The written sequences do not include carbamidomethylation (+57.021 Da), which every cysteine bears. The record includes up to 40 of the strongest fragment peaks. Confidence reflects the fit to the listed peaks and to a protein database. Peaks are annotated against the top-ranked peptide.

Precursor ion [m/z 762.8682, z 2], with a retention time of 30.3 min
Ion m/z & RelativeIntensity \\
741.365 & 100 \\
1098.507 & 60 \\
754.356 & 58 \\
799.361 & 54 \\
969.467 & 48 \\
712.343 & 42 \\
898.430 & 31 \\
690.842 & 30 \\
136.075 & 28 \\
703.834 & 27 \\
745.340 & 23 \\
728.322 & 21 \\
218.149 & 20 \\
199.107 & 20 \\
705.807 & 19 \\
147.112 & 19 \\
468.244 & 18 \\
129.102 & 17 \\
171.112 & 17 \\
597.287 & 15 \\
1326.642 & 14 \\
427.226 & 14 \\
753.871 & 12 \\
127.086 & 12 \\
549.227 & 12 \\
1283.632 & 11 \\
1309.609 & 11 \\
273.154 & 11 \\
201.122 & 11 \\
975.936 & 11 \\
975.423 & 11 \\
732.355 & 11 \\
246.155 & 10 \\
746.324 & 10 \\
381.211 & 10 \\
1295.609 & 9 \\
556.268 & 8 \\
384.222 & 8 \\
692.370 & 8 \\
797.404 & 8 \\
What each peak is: 129.102 (y1-18), 136.075 (immonium Y), 147.112 (y1), 171.112 (a2), 199.107 (b2), 201.122 (y2-17), 218.149 (y2), 381.211 (y3), 427.226 (b4), 468.244 (y4), 556.268 (b5), 597.287 (y5), 703.834 (y13-17^2), 712.343 (y13^2), 728.322 (y6), 753.871 (precursor-18^2), 754.356 (precursor-17^2), 797.404 (b8), 799.361 (y7), 898.430 (y8), 969.467 (y9), 1098.507 (y10), 1309.609 (y12-17), 1326.642 (y12)
First choice: TPGK[+43.0058]EAVAMESYAK
Estimated confidence: 0.90
Elemental formula: C65H105N17O23S | Precursor error: -4.7 ppm | Share of listed intensity explained: 66% | Backbone bonds with an ion: 12 of 13 | Neutral mass: 1523.722 Da

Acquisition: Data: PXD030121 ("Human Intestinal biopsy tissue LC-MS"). Sample: Homo sapiens. The sample: material: colon biopsy tissue; clinical group: severe ulcerative colitis; treatment: none (no infliximab history). Digestion protease: trypsin. Fragmentation was carried out by HCD, with Orbitrap Exploris 480 as the instrument.